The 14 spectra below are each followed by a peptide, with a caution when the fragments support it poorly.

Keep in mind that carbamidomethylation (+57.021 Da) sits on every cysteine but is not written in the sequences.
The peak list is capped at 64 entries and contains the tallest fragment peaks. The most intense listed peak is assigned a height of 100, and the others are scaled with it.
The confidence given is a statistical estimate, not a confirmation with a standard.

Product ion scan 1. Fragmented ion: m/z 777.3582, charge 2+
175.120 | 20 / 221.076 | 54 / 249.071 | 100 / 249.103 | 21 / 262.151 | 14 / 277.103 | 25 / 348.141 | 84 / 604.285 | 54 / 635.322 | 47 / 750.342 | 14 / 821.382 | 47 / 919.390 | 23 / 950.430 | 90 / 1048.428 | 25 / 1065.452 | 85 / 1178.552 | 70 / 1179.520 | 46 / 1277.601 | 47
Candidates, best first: none found

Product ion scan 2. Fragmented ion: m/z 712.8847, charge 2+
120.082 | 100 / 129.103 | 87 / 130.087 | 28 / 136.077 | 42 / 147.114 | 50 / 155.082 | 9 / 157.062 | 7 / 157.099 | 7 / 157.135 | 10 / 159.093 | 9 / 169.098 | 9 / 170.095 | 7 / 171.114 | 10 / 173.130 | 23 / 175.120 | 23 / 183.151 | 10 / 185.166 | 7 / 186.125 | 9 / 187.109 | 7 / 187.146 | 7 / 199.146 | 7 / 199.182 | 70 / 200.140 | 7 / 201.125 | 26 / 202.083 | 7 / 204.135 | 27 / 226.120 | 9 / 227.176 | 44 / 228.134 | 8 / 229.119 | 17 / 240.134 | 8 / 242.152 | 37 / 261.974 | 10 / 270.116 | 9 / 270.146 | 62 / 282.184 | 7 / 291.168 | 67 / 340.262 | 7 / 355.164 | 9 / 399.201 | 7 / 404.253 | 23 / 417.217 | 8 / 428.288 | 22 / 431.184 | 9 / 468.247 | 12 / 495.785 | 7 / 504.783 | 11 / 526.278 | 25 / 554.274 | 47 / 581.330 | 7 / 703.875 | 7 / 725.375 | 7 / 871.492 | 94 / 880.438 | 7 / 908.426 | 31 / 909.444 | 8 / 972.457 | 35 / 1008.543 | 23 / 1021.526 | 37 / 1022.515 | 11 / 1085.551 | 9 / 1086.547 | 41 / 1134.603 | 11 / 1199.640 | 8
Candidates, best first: {"[Formyl]-QLFHPEQLISGK": "high, 90%"}
Assigned peaks:
m/z 120.082: immonium F
m/z 129.103: y1-H2O
m/z 130.087: y1-NH3
m/z 147.114: y1
m/z 157.062: b1
m/z 173.130: internal-IS-CO
m/z 186.125: y2-H2O
m/z 187.109: y2-NH3
m/z 199.182: internal-LI-CO
m/z 201.125: internal-IS
m/z 204.135: y2
m/z 227.176: internal-LI
m/z 242.152: a2
m/z 270.146: b2
m/z 291.168: y3
m/z 355.164: internal-PEQ
m/z 399.201: b3-H2O
m/z 404.253: y4
m/z 417.217: b3
m/z 468.247: internal-PEQL
m/z 504.783: y9++
m/z 526.278: a4
m/z 554.274: b4
m/z 581.330: internal-PEQLI
m/z 703.875: p-H2O++
m/z 871.492: y8
m/z 880.438: a7
m/z 908.426: b7
m/z 1008.543: y9
m/z 1021.526: b8
m/z 1134.603: b9

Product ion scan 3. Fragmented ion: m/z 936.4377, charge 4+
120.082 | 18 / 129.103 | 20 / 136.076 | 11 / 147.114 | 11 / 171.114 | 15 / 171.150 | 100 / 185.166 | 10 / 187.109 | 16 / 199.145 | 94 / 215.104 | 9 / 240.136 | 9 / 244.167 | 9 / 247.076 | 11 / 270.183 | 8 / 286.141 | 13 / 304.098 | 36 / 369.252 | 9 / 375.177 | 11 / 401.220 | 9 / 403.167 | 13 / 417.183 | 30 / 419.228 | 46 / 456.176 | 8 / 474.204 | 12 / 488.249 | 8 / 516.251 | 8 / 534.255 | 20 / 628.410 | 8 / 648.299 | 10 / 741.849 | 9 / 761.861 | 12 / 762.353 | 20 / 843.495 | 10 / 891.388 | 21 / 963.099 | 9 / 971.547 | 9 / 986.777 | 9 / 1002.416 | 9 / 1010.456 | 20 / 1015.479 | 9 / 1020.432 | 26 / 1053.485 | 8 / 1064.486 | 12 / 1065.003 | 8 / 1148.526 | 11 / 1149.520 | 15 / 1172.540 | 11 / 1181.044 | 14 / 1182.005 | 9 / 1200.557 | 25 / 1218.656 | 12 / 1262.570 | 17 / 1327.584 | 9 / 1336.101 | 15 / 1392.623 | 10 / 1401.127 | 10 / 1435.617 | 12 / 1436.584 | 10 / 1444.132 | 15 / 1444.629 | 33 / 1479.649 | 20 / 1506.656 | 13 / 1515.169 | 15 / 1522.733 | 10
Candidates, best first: {"VVIGMDVAASEFYSEDKTYDLNFKEENNN[Deamidated]GSQK": "very high, 98%"}
Assigned peaks:
m/z 120.082: immonium F
m/z 129.103: y1-H2O
m/z 136.076: immonium Y
m/z 147.114: y1
m/z 171.114: internal-IG
m/z 171.150: a2
m/z 187.109: internal-DV-CO
m/z 199.145: b2
m/z 215.104: internal-DV
m/z 247.076: internal-MD
m/z 270.183: internal-VIG
m/z 286.141: internal-DVA
m/z 304.098: internal-GMD
m/z 369.252: b4
m/z 401.220: y4-H2O
m/z 403.167: internal-GMDV
m/z 417.183: internal-IGMD
m/z 419.228: y4
m/z 516.251: y5-H2O
m/z 534.255: y5
m/z 648.299: y6
m/z 761.861: y13++
m/z 762.353: y7
m/z 891.388: y8
m/z 963.099: y24+++
m/z 986.777: y25+++
m/z 1002.416: y9-H2O
m/z 1010.456: y26+++
m/z 1015.479: y17++
m/z 1020.432: y9
m/z 1053.485: b19++
m/z 1064.486: y18-NH3++
m/z 1148.526: y10
m/z 1149.520: y10 isotope
m/z 1181.044: y20++
m/z 1262.570: y21++
m/z 1327.584: y22-NH3++
m/z 1336.101: y22++
m/z 1392.623: y12-NH3
m/z 1435.617: y24-NH3++
m/z 1444.132: y24++
m/z 1444.629: y24++ isotope
m/z 1479.649: y25++
m/z 1506.656: y26-NH3++
m/z 1515.169: y26++
m/z 1522.733: y13

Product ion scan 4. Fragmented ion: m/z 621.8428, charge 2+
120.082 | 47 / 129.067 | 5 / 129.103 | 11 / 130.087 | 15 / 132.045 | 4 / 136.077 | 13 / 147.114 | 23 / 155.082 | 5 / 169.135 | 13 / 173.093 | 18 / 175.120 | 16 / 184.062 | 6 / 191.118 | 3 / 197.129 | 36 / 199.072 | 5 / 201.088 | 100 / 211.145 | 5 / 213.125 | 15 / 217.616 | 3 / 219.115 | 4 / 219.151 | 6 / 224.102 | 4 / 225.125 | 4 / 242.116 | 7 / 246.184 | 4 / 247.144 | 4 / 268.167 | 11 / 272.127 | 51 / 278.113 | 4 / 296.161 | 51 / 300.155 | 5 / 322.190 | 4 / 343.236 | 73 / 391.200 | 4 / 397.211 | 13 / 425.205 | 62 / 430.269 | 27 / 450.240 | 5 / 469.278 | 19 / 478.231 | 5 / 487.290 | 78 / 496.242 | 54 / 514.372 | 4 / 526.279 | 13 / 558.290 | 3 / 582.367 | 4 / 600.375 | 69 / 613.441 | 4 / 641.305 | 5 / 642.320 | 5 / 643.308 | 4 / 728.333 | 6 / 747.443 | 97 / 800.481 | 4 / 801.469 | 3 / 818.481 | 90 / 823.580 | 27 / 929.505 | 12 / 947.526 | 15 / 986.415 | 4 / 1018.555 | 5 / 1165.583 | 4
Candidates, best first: {"[Glu->pyro-Glu]-EIAEAFLGSPVK": "moderate, 75%"}
Assigned peaks:
m/z 120.082: immonium F
m/z 129.103: y1-H2O
m/z 130.087: y1-NH3
m/z 147.114: y1
m/z 173.093: internal-AE-CO
m/z 191.118: internal-AF-CO
m/z 197.129: a2
m/z 201.088: internal-AE
m/z 219.115: internal-AF
m/z 224.102: internal-GSP-H2O
m/z 225.125: b2
m/z 242.116: internal-GSP
m/z 246.184: y2
m/z 268.167: a3
m/z 272.127: internal-AEA
m/z 296.161: b3
m/z 343.236: y3
m/z 397.211: a4
m/z 425.205: b4
m/z 430.269: y4
m/z 469.278: y5-H2O
m/z 478.231: b5-H2O
m/z 487.290: y5
m/z 496.242: b5
m/z 582.367: y6-H2O
m/z 600.375: y6
m/z 643.308: b6
m/z 747.443: y7
m/z 818.481: y8
m/z 929.505: y9-H2O
m/z 947.526: y9
m/z 1018.555: y10

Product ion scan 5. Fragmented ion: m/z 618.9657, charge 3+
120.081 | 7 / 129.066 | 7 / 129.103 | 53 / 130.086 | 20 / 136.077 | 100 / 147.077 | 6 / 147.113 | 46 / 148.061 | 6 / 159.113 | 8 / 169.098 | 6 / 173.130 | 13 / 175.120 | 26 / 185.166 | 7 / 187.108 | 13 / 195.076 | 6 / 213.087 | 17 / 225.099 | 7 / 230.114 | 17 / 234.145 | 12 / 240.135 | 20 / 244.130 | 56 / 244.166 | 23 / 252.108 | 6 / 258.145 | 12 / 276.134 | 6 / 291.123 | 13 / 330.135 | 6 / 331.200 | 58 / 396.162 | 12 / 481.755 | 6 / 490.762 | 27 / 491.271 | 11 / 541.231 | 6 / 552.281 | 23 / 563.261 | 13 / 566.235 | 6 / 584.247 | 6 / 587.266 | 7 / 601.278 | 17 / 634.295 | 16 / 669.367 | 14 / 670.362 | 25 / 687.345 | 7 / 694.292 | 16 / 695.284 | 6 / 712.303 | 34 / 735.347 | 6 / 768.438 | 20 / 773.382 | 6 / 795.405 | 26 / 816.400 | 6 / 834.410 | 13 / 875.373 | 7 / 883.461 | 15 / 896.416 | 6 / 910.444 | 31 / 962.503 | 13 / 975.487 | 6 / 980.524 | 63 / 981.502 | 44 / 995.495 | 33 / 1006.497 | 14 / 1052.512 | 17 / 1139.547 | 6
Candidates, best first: {"GNHSSTQYPDVNHATVK": "very high, 99%"}
Assigned peaks:
m/z 129.103: y1-H2O
m/z 130.086: y1-NH3
m/z 136.077: immonium Y
m/z 147.113: y1
m/z 291.123: b3-H2O
m/z 396.162: b4
m/z 481.755: y9-H2O++
m/z 490.762: y9++
m/z 563.261: internal-PDVNH
m/z 566.235: b6-H2O
m/z 584.247: b6
m/z 634.295: internal-PDVNHA
m/z 669.367: y6
m/z 694.292: b7-H2O
m/z 695.284: b7-NH3
m/z 712.303: b7
m/z 768.438: y7
m/z 875.373: b8
m/z 883.461: y8
m/z 962.503: y9-H2O
m/z 980.524: y9

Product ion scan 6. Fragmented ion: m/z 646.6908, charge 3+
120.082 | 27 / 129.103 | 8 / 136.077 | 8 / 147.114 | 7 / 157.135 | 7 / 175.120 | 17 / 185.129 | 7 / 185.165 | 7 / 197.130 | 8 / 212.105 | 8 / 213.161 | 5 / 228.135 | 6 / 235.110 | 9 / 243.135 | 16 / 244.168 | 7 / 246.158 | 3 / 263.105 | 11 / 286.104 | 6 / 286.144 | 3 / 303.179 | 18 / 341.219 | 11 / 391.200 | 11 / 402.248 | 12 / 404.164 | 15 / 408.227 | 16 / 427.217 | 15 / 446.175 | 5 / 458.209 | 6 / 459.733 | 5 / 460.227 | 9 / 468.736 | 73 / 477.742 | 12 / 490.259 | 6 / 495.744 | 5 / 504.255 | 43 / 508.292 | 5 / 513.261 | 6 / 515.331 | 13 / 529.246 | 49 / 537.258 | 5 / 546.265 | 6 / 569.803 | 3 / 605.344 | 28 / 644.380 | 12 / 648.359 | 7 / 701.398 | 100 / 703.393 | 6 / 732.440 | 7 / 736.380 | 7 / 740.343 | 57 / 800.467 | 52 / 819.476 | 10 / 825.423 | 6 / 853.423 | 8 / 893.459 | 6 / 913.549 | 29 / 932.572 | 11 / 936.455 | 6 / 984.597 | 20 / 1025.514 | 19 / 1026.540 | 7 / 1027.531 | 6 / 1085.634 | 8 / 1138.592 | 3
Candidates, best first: {"M[Oxidation]NT[Dehydrated]IAPNLTALVGELVGAR": "high, 85%"}
Assigned peaks:
m/z 157.135: internal-IA-CO
m/z 175.120: y1
m/z 185.129: internal-IA
m/z 185.165: internal-LV-CO
m/z 197.130: internal-T[Dehydrated]I
m/z 212.105: internal-PN
m/z 213.161: internal-LV
m/z 228.135: internal-NL
m/z 243.135: internal-EL
m/z 246.158: y2
m/z 303.179: y3
m/z 341.219: internal-ALVG
m/z 402.248: y4
m/z 458.209: b4
m/z 515.331: y5
m/z 529.246: b5
m/z 644.380: y6
m/z 701.398: y7
m/z 740.343: b7
m/z 800.467: y8
m/z 853.423: b8
m/z 913.549: y9
m/z 984.597: y10
m/z 1025.514: b10
m/z 1085.634: y11
m/z 1138.592: b11

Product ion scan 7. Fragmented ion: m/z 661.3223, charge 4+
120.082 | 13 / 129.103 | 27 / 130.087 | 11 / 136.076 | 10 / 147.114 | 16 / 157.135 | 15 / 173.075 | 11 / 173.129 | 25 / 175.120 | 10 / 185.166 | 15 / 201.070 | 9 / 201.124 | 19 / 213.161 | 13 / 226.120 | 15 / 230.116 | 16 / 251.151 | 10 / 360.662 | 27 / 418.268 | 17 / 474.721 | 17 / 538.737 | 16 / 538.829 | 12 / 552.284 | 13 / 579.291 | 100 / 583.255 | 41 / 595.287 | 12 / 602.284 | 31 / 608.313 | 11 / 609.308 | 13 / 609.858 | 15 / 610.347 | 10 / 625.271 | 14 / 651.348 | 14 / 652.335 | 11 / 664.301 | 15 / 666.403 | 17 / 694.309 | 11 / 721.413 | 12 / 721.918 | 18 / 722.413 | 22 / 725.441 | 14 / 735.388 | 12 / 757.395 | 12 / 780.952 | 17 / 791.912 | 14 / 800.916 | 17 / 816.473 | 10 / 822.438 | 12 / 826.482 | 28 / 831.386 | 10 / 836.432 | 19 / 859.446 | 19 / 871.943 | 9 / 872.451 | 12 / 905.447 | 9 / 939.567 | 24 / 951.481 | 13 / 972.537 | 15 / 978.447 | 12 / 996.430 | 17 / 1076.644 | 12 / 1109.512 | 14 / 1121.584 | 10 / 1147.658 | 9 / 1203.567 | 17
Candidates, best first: {"M[Oxidation]VE[Dehydrated]PQHLDQLLHPQFHDPSGYR": "moderate, 75%"}
Assigned peaks:
m/z 120.082: immonium F
m/z 136.076: immonium Y
m/z 175.120: y1
m/z 360.662: b6++
m/z 474.721: b8++
m/z 538.737: b9++
m/z 579.291: y5
m/z 583.255: b5
m/z 595.287: b10++
m/z 602.284: y10++
m/z 694.309: y6
m/z 831.386: y7
m/z 905.447: y15++
m/z 978.447: y8
m/z 1203.567: y10

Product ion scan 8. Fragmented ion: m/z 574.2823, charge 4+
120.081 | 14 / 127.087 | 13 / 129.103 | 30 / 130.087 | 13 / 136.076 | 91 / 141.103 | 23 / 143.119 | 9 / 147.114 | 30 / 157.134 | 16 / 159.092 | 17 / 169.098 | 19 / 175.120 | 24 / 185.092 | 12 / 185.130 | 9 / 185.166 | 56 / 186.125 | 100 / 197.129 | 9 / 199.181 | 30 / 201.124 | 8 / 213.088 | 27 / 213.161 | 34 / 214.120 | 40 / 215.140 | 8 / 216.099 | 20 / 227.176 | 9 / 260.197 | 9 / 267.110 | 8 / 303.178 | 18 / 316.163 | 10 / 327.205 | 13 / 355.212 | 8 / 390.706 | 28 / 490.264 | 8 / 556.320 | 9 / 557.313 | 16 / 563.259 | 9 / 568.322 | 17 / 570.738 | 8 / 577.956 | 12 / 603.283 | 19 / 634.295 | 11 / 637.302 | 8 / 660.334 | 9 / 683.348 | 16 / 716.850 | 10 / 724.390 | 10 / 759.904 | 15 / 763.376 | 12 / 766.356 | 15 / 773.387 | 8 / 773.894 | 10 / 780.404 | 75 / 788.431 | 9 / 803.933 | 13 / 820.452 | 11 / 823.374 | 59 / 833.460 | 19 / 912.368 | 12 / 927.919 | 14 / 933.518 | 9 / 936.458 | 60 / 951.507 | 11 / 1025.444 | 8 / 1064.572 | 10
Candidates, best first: {"NVIIWGNHSS[Formyl]SQYPDVNHAK": "very low, 15%", "NVIIWGNHSSS[Formyl]QYPDVNHAK": "very low, 15%"}
Too few site-determining ions to place the modification firmly.
Assigned peaks, assuming the first:
m/z 129.103: y1-H2O
m/z 130.087: y1-NH3
m/z 136.076: immonium Y
m/z 147.114: y1
m/z 159.092: immonium W
m/z 186.125: a2
m/z 201.124: y2-NH3
m/z 214.120: b2
m/z 327.205: b3
m/z 355.212: y3
m/z 390.706: y7++
m/z 563.259: internal-PDVNH
m/z 568.322: y5
m/z 634.295: internal-PDVNHA
m/z 637.302: y11++
m/z 683.348: y6
m/z 763.376: y7-NH3
m/z 780.404: y7
m/z 927.919: y16++

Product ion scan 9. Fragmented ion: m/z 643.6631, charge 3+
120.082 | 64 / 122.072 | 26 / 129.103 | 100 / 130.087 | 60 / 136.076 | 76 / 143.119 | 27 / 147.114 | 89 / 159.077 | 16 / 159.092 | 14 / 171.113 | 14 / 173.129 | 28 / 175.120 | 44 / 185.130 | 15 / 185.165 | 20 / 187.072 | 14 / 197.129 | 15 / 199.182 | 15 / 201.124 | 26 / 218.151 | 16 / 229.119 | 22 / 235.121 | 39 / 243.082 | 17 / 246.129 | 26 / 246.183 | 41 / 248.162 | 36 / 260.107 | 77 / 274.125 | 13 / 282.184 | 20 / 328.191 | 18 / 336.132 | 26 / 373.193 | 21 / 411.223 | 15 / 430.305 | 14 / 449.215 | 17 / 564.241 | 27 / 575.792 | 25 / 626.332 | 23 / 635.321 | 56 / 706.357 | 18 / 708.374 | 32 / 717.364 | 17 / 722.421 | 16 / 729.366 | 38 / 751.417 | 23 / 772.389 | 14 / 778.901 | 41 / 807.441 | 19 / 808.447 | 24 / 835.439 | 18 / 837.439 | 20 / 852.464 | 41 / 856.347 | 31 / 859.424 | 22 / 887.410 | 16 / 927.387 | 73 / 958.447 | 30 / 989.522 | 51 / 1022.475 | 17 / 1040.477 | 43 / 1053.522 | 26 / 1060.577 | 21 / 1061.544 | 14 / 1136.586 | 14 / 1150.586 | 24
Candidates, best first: {"VCIVGS[Formyl]GPAAHTAAIYASR": "very low, 35%"}
Assigned peaks:
m/z 136.076: immonium Y
m/z 175.120: y1
m/z 260.107: b2
m/z 373.193: b3
m/z 717.364: b15++
m/z 729.366: y15++
m/z 751.417: y7
m/z 778.901: y16++
m/z 835.439: y17++
m/z 852.464: y8
m/z 989.522: y9

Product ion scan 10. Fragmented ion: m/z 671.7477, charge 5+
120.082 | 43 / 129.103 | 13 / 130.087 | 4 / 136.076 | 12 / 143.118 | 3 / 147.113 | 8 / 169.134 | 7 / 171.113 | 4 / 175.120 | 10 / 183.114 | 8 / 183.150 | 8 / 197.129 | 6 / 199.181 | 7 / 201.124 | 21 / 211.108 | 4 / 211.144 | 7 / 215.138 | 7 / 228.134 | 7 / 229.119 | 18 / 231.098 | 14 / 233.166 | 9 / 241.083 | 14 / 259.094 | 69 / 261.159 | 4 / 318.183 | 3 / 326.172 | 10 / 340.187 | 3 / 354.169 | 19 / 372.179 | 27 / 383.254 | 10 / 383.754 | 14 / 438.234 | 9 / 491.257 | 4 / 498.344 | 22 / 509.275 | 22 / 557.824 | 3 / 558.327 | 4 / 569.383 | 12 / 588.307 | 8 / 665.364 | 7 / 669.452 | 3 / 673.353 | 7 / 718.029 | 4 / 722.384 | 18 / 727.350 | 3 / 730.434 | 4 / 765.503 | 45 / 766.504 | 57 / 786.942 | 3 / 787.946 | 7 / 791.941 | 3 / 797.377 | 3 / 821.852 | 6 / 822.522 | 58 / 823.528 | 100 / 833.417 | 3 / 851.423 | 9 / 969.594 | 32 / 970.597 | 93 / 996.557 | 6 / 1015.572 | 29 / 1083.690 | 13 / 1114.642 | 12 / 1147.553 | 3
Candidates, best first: {"EIQGHESDKFLSYFKPCIIPLEGGVASGFK with an M+1 precursor": "low, 60%"}
Assigned peaks:
m/z 120.082: immonium F
m/z 129.103: y1-H2O
m/z 130.087: y1-NH3
m/z 136.076: immonium Y
m/z 147.113: y1
m/z 211.108: y4-NH3++
m/z 215.138: a2
m/z 354.169: b3-NH3
m/z 438.234: y4
m/z 491.257: y5-H2O
m/z 509.275: y5
m/z 665.364: y7
m/z 722.384: y8
m/z 727.350: b18+++
m/z 833.417: y9-H2O
m/z 851.423: y9

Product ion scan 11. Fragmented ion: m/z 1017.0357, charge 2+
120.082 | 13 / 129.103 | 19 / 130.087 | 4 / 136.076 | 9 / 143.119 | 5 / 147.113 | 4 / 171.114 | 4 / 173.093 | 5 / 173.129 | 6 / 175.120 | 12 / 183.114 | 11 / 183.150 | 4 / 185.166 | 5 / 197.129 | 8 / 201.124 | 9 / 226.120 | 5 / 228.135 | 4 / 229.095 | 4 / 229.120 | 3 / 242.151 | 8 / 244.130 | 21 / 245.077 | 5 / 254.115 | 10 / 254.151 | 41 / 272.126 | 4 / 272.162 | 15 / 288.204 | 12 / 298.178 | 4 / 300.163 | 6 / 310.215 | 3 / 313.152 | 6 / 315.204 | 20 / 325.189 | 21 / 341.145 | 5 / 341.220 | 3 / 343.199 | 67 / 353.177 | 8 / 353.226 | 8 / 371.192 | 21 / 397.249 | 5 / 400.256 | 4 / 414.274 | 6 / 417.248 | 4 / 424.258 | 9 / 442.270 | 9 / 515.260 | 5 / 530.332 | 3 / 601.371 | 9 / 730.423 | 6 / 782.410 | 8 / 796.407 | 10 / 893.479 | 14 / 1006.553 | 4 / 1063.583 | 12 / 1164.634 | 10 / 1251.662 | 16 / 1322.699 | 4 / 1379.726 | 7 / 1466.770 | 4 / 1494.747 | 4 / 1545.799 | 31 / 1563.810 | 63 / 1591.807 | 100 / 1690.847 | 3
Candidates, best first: {"VTAAVPS[Formyl]GASTGIYEALELR": "high, 90%"}
Assigned peaks:
m/z 136.076: immonium Y
m/z 143.119: internal-AV-CO
m/z 171.114: internal-AV
m/z 173.093: internal-TA
m/z 173.129: a2
m/z 175.120: y1
m/z 183.114: b2-H2O
m/z 197.129: internal-VP
m/z 201.124: b2
m/z 226.120: internal-TAA-H2O
m/z 242.151: internal-AAV
m/z 244.130: internal-TAA
m/z 254.151: b3-H2O
m/z 272.162: b3
m/z 288.204: y2
m/z 315.204: a4
m/z 325.189: b4-H2O
m/z 341.145: internal-PS[Formyl]GA
m/z 343.199: b4
m/z 414.274: a5
m/z 417.248: y3
m/z 424.258: b5-H2O
m/z 442.270: b5
m/z 530.332: y4
m/z 601.371: y5
m/z 782.410: b9
m/z 796.407: y15++
m/z 893.479: y7
m/z 1006.553: y8
m/z 1063.583: y9
m/z 1164.634: y10
m/z 1251.662: y11
m/z 1322.699: y12
m/z 1379.726: y13
m/z 1494.747: y14
m/z 1591.807: y15

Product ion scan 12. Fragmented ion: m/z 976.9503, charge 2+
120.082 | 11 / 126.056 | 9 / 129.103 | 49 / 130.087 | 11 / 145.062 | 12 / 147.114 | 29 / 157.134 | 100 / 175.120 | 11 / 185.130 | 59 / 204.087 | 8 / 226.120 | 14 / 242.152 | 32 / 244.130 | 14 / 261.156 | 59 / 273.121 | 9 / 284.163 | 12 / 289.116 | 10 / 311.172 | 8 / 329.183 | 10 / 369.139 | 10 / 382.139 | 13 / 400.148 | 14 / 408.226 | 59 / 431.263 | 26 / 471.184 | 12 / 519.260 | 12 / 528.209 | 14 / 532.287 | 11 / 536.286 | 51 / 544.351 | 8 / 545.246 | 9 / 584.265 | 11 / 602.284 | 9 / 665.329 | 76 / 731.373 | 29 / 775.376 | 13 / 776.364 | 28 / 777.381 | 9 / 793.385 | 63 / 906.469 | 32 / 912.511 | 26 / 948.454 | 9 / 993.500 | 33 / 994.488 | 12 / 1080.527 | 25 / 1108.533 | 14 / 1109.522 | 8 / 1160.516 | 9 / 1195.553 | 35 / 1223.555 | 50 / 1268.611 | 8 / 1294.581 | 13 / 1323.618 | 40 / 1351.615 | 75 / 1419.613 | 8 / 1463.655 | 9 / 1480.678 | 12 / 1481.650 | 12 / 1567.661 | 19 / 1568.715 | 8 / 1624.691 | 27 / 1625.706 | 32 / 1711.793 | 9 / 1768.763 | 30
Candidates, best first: {"AIGSGSEGADS[Formyl]SLQEQFNK": "high, 85%"}
Assigned peaks:
m/z 120.082: immonium F
m/z 129.103: y1-H2O
m/z 130.087: y1-NH3
m/z 145.062: internal-GS
m/z 147.114: y1
m/z 157.134: a2
m/z 185.130: b2
m/z 242.152: b3
m/z 244.130: y2-NH3
m/z 261.156: y2
m/z 289.116: internal-GSGS
m/z 311.172: b4-H2O
m/z 329.183: b4
m/z 408.226: y3
m/z 519.260: y4-NH3
m/z 536.286: y4
m/z 584.265: b7-H2O
m/z 602.284: b7
m/z 665.329: y5
m/z 775.376: y6-H2O
m/z 776.364: y6-NH3
m/z 793.385: y6
m/z 906.469: y7
m/z 993.500: y8
m/z 1108.533: y9
m/z 1160.516: b13
m/z 1223.555: y10
m/z 1294.581: y11
m/z 1351.615: y12
m/z 1463.655: y13-NH3
m/z 1480.678: y13
m/z 1624.691: y15
m/z 1625.706: y15 isotope
m/z 1768.763: y17

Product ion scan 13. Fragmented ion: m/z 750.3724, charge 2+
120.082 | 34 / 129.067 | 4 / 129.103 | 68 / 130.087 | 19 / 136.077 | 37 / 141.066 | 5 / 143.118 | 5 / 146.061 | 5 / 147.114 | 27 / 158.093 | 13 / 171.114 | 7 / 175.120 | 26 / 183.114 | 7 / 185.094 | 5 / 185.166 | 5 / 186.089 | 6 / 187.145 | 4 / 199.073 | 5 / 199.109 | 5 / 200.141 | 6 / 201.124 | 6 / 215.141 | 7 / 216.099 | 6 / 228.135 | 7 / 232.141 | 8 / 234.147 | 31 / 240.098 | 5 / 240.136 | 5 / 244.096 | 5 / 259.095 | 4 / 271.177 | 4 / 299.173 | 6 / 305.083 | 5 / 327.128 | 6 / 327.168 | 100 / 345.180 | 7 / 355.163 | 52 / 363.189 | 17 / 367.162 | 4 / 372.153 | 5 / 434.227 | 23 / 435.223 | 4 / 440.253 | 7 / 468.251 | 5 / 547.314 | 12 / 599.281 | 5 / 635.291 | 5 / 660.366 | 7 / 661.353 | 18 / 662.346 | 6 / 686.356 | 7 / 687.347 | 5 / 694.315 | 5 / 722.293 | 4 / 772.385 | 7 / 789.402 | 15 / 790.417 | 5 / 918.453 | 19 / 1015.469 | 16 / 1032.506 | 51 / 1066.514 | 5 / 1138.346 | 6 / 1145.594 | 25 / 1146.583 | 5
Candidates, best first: {"[Glu->pyro-Glu]-ESGVINEQNLAESK": "low, 55%", "[Glu->pyro-Glu]-ESGVINEQNIAESK": "very low, 15%"}
Leucine and isoleucine cannot be told apart here.
Assigned peaks, assuming the first:
m/z 129.103: y1-H2O
m/z 130.087: y1-NH3
m/z 147.114: y1
m/z 199.073: b2
m/z 200.141: internal-IN-CO
m/z 216.099: internal-NE-CO
m/z 228.135: internal-IN
m/z 234.147: y2
m/z 244.096: internal-NE
m/z 299.173: internal-NLA
m/z 327.168: a4
m/z 345.180: y3-H2O
m/z 355.163: b4
m/z 363.189: y3
m/z 372.153: internal-NEQ
m/z 434.227: y4
m/z 440.253: a5
m/z 468.251: b5
m/z 547.314: y5
m/z 661.353: y6
m/z 686.356: y13-NH3++
m/z 694.315: b7-NH3
m/z 772.385: y7-NH3
m/z 789.402: y7
m/z 918.453: y8
m/z 1015.469: y9-NH3
m/z 1032.506: y9
m/z 1066.514: b10
m/z 1145.594: y10

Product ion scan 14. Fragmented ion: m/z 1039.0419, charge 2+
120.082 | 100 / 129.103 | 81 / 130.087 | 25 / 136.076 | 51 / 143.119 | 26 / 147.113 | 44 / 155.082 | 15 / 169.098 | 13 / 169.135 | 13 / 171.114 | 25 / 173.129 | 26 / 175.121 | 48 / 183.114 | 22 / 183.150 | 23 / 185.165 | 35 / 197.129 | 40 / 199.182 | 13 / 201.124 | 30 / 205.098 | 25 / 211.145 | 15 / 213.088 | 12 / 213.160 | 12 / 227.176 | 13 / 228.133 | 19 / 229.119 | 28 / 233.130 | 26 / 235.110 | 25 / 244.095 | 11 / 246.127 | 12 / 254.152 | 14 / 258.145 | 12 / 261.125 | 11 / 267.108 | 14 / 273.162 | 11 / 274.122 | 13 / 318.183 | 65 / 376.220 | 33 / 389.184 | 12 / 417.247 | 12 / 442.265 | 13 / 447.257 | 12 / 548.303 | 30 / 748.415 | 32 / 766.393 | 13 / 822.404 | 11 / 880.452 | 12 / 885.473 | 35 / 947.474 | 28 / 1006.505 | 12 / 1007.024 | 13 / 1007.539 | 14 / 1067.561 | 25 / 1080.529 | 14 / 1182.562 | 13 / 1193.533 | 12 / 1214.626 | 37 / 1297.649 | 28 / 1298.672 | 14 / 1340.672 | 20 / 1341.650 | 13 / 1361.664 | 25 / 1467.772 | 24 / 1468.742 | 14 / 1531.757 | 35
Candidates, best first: {"FGIVEGLM[Oxidation]TT[Formyl]VHSITATQK": "low, 45%", "FGIVEGLM[Oxidation]T[Formyl]TVHSITATQK": "low, 45%"}
Too few site-determining ions to place the modification firmly.
Assigned peaks, assuming the first:
m/z 120.082: immonium F
m/z 129.103: y1-H2O
m/z 130.087: y1-NH3
m/z 147.113: y1
m/z 205.098: b2
m/z 258.145: y2-NH3
m/z 318.183: b3
m/z 376.220: y3
m/z 417.247: b4
m/z 447.257: y4
m/z 548.303: y5
m/z 748.415: y7
m/z 766.393: y14++
m/z 822.404: y15-NH3++
m/z 880.452: y16++
m/z 885.473: y8
m/z 1214.626: y11
m/z 1361.664: y12
m/z 1467.772: y14-CH4SO
m/z 1531.757: y14

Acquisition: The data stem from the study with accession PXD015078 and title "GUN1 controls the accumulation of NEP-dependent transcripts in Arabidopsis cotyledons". The sample derives from Arabidopsis thaliana. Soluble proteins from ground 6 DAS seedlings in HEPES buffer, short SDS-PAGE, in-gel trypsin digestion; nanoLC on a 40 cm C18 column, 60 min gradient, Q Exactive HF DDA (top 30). Peptides were produced with trypsin as the protease.